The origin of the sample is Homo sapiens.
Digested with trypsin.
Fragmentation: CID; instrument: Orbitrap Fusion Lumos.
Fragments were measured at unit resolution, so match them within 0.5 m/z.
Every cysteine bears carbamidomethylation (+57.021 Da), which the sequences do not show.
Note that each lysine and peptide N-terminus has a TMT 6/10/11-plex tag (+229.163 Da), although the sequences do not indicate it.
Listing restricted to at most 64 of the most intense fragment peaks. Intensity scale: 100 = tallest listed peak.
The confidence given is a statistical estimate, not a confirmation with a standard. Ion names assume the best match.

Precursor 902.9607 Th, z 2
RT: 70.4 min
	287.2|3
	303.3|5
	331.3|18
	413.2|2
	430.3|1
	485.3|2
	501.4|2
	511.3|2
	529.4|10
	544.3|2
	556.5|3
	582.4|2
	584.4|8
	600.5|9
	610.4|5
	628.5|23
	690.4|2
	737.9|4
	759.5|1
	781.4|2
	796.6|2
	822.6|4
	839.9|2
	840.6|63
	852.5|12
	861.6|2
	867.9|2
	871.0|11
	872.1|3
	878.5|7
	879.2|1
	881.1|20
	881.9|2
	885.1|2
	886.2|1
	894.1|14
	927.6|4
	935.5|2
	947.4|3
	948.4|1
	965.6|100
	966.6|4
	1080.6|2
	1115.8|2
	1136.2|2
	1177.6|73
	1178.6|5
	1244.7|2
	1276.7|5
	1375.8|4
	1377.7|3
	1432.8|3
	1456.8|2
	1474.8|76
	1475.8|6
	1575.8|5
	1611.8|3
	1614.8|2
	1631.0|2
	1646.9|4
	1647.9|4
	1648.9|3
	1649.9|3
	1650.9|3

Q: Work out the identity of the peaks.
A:
y9: 965.6
y14: 1474.8
y11: 1177.6
b6: 840.6
b4: 628.5
b1: 331.3
precursor-H2O 2+: 894.1
b3: 529.4
a4: 600.5
y8: 878.5
y14 iso1: 1475.8
b4-H2O: 610.4
a1: 303.3
y11 iso1: 1178.6
y12: 1276.7
b11: 1375.8
y14 2+: 737.9
b7: 927.6
b6-H2O: 822.6
y9 iso1: 966.6
y13: 1377.7
y9-H2O: 947.4
b12: 1432.8
b3-H2O: 511.3
y14-H2O: 1456.8
b10: 1244.7
b14: 1631.0
a3: 501.4
y4: 430.3

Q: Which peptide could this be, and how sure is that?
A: TPTVPDSPGYMGPTR (prob. 0.99)

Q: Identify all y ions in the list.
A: y4, y8, y9, y11, y12, y13 and y14.

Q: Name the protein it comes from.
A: Protein MTSS 2 (MTSS2, Q765P7), residues 595 to 609.

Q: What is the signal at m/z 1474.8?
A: The annotation at m/z 1474.8 is y14, which stands for the last 14 residues (PTVPDSPGYMGPTR), charge 1+.